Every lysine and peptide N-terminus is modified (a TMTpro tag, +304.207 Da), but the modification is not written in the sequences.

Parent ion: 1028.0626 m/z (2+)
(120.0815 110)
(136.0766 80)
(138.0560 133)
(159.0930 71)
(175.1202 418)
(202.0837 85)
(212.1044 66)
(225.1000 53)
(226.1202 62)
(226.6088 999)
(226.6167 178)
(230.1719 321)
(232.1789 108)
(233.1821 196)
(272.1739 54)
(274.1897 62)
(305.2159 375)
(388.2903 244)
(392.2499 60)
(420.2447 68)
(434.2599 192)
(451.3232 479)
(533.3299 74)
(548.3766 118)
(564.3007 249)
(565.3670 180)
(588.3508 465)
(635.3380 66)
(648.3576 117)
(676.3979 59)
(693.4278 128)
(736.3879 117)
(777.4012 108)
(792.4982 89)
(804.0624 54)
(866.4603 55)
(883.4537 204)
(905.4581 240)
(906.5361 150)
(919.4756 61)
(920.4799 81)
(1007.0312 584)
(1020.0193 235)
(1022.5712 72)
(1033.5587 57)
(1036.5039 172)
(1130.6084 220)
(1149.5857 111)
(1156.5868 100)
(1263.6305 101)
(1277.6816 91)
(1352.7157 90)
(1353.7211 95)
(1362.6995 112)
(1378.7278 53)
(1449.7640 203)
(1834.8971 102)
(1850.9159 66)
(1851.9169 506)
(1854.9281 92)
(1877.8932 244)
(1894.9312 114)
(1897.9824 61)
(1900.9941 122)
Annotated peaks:
451.32	y_1 +K
565.37	y_2 +N
693.43	y_3 +Q
792.50	y_4 +V
906.54	y_5 +N
434.26	b_1 +E
533.33	b_2 +V
648.36	b_3 +D
777.40	b_4 +E
905.46	b_5 +Q
1036.50	b_6 +M
1149.59	b_7 +L
1263.63	b_8 +N
1362.70	b_9 +V
676.40	y_3-NH3
305.22	cleaved tag
Candidates, best first:
#1 EVDEQMLNVQNK [99%]
Modifications: only the fixed ones
Matched intensity: 25%
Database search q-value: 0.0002
Observed mass: 2054.111 Da
Order not fixed by the main ion series: none

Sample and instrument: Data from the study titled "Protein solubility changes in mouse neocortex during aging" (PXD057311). The sample comes from Mus musculus. Sample details: run type: fraction series; material: neocortex; fraction: basic pH fraction 54. The protease used was trypsin. These are HCD spectra acquired on Orbitrap Exploris 480.